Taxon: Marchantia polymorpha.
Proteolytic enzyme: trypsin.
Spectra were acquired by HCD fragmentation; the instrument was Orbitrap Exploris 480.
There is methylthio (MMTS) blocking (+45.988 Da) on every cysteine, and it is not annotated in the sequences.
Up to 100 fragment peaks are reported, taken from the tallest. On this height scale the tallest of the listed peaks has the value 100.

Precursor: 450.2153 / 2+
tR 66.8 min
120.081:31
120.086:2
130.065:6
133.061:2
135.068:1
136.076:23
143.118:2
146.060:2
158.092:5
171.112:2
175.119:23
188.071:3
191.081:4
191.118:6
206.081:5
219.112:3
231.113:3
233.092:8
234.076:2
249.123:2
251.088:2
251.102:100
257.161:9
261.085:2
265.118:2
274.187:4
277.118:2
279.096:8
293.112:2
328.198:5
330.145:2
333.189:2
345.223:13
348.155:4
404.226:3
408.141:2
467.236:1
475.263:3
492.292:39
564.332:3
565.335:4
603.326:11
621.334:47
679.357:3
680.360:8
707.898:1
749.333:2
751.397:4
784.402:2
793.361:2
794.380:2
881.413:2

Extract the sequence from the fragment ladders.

The 2+ precursor ion, m/z 450.2153, has neutral mass 898.416 Da.

y ladder from the C-terminus, baseline water + proton = 19.018:
y1 175.119: +156.101 = R
y2 274.187: +99.068 = V
y3 345.223: +71.036 = A
y4 492.292: +147.069 = F
y5 621.334: +129.042 = E
y6 784.402: +163.068 = Y
The gap from the last y ion to the whole peptide (MH+) is 115.02, which corresponds to D

b ions read from the N-terminal end; the starting point is a proton (1.007):
b2 279.096: +278.089 = perhaps D + Y, or M + M(+15.99) (order unknown)
b3 408.141: +129.045 = E

Match: DYEFAVR, calculated mass 898.418 Da.

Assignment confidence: firm, 99%
Peak assignments: 175.119 y1, 274.187 y2, 345.223 y3, 492.292 y4, 621.334 y5, 784.402 y6, 279.096 b2, 408.141 b3, 158.092 y1-NH3, 257.161 y2-NH3, 328.198 y3-NH3, 475.263 y4-NH3, 603.326 y5-H2O, 261.085 b2-H2O, 251.102 a2, 143.118 AV-CO internal, 171.112 AV internal, 191.118 FA-CO internal, 219.112 FA internal, 249.123 EF-CO internal, 265.118 YE-CO internal, 277.118 EF internal, 293.112 YE internal, 330.145 EFA-H2O internal, 348.155 EFA internal, 120.081 Imm-F, 136.076 Imm-Y